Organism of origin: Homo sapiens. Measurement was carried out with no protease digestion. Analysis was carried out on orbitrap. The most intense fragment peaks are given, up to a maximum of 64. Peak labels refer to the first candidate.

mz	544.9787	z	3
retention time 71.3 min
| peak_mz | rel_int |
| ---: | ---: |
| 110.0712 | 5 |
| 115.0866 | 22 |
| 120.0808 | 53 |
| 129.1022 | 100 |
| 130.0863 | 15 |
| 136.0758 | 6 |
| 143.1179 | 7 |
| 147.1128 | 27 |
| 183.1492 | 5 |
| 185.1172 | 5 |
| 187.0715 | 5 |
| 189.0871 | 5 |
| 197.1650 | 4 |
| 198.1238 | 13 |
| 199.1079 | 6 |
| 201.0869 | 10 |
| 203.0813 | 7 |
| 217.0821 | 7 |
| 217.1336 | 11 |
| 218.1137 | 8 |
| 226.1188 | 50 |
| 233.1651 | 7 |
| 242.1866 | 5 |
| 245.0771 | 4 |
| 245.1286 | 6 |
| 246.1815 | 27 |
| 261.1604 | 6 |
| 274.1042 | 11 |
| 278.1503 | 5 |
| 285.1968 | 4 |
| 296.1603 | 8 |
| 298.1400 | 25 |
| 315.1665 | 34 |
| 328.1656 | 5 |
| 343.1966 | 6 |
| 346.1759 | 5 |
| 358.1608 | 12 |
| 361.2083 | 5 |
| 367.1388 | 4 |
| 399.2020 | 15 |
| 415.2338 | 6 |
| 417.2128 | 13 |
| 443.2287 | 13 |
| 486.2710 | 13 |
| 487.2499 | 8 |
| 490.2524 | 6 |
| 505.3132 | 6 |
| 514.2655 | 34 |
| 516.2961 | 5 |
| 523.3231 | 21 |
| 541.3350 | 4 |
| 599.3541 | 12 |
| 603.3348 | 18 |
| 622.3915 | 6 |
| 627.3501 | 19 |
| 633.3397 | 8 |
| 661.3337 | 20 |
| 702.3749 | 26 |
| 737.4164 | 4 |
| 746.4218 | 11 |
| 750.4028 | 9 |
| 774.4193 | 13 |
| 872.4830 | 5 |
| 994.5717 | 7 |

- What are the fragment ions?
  [(120.0808, "F immonium"), (129.1022, "y1-H2O"), (130.0863, "y1-NH3"), (147.1128, "y1"), (187.0715, "b2"), (246.1815, "y2"), (343.1966, "y3-H2O"), (358.1608, "internal LED"), (361.2083, "y3"), (490.2524, "y4"), (523.3231, "b5-H2O"), (541.3350, "b5"), (603.3348, "y5"), (622.3915, "b6-H2O"), (737.4164, "b7-H2O"), (750.4028, "y6")]

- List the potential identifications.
  EGLKLVDKFLEDVK (99%)

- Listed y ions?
  y1, y2, y3, y4, y5 and y6.

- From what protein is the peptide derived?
  Alpha-1-antitrypsin (SERPINA1, P01009), residues 146 to 159.

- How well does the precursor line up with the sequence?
  The error is +0.5 ppm relative to the theoretical m/z of 544.9784.